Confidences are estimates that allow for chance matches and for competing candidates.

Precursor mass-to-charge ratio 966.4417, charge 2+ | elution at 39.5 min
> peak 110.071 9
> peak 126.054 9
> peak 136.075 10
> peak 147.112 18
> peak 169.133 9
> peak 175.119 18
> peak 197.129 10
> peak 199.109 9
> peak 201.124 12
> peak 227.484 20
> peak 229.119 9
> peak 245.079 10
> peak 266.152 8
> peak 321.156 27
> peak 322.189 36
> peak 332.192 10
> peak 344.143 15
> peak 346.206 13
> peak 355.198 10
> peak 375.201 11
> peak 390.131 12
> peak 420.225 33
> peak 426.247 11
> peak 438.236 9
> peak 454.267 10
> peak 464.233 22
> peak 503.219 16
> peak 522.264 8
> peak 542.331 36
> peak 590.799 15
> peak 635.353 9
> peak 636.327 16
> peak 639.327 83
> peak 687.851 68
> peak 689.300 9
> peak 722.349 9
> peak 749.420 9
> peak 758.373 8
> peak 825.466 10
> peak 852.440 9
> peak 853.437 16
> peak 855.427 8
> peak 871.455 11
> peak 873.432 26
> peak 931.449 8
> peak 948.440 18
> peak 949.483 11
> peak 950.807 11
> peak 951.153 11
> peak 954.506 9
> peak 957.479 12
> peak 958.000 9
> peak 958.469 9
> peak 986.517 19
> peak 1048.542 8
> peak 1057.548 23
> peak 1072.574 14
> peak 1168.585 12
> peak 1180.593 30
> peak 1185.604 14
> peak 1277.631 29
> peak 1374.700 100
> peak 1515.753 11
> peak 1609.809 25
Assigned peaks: 542.331: y(5); 873.432: y(8); 1057.548: y(10); 986.517: y(9); 147.112: y(1); 1185.604: y(11); 346.206: y(3); 1168.585: y(11)-NH3; 1515.753: y(14); 855.427: y(8)-H2O; 758.373: y(14)++
Proposed sequence: DGDEGSWQALSEDPVAQK
Confidence in the match: 90%
PTMs: none
Molecular formula: C81H122N22O33
Theoretical neutral mass: 1930.8545 Da
Explained intensity: 17%
Bonds covered: 8 of 17
Neutral mass: 1930.869 Da
Order not fixed by the main ion series: D1-E4, G5-W7, S11-D13, P14-V15, A16-Q17

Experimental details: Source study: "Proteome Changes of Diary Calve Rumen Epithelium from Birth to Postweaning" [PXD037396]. Organism(s): Bos taurus. Conditions of this sample: strain: Holstein; material: rumen epithelium. Proteins were proteolysed with trypsin. Mass spectrometer Q Exactive HF, fragmentation HCD.